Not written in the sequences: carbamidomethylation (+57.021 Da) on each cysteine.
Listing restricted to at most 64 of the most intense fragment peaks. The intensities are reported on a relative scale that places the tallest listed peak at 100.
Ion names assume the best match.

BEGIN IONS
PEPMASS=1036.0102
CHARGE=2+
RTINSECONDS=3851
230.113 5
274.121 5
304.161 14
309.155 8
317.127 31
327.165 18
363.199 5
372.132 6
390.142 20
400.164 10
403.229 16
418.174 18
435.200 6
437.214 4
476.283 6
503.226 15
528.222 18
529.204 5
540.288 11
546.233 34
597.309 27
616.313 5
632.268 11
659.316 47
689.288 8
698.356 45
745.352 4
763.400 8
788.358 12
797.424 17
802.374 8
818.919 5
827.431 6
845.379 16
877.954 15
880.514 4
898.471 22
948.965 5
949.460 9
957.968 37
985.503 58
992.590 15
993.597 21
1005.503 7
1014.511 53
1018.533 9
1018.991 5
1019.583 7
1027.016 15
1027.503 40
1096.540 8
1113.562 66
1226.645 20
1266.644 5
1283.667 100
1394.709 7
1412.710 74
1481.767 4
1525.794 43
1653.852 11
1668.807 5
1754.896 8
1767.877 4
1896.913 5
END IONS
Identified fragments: 230.113 internal TQ | 304.161 y2 | 317.127 b2 | 372.132 internal CTQ-H2O | 390.142 internal CTQ | 400.164 b3-H2O | 403.229 y3 | 418.174 b3 | 503.226 internal CTQL | 528.222 b4-H2O | 529.204 b4-NH3 | 540.288 y4 | 546.233 b4 | 597.309 y5 | 659.316 b5 | 698.356 y6 | 763.400 y14++ | 788.358 b6 | 797.424 y7 | 818.919 y15-NH3++ | 827.431 y15++ | 845.379 b7 | 877.954 y16++ | 898.471 y8 | 948.965 b17++ | 949.460 y17-NH3++ | 957.968 y17++ | 985.503 y9 | 1027.016 parent-H2O++ | 1027.503 parent-NH3++ | 1096.540 y10-NH3 | 1113.562 y10 | 1226.645 y11 | 1266.644 y12-NH3 | 1283.667 y12 | 1394.709 y13-H2O | 1412.710 y13 | 1525.794 y14 | 1653.852 y15 | 1668.807 b15 | 1754.896 y16 | 1767.877 b16 | 1896.913 b17
Candidate: (carb)-LCTQLEGLQSTVTGHVER
Confidence in the match: 0.99
Mods: carbamylation on the N-terminus
Chemical formula: C85H143N27O31S
Mass error: -5.1 ppm
Backbone bonds with an ion: 17 of 17
Precursor neutral mass: 2070.006 Da

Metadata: This sample is of Homo sapiens origin. Experimental condition: strain: BT-474; material: cultured breast cancer cells; extract: full proteome, hydrophilic strong anion exchange fractionation; fraction: 8. The digest was prepared with trypsin. The experiment used HCD for fragmentation.